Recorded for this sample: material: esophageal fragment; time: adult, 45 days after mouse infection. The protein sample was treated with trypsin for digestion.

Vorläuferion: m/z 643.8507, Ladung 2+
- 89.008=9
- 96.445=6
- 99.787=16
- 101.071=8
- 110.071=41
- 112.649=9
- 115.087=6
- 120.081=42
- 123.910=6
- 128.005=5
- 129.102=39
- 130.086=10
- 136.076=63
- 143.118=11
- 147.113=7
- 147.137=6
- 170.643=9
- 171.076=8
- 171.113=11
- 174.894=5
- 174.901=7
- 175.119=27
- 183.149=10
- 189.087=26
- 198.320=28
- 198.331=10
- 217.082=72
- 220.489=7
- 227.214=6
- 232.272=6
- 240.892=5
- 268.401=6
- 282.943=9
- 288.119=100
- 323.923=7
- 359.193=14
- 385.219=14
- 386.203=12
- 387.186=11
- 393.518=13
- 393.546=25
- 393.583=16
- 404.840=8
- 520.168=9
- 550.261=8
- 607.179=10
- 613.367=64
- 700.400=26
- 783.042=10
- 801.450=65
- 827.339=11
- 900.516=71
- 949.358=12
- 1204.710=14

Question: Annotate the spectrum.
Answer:
mz,ion
147.113,y1 +K
613.367,y5
700.400,y6 +S
801.450,y7 +T
900.516,y8 +V
217.082,b2 +SE
288.119,b3 +A
387.186,b4 +V
129.102,y1-H2O
130.086,y1-NH3
385.219,y3-H2O
386.203,y3-NH3
189.087,a2
359.193,a4
143.118,int. AV-CO
171.113,int. AV
101.071,immonium Q

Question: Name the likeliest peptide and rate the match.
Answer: SEAVVTSPIQQK
Assignment confidence: confident, 99%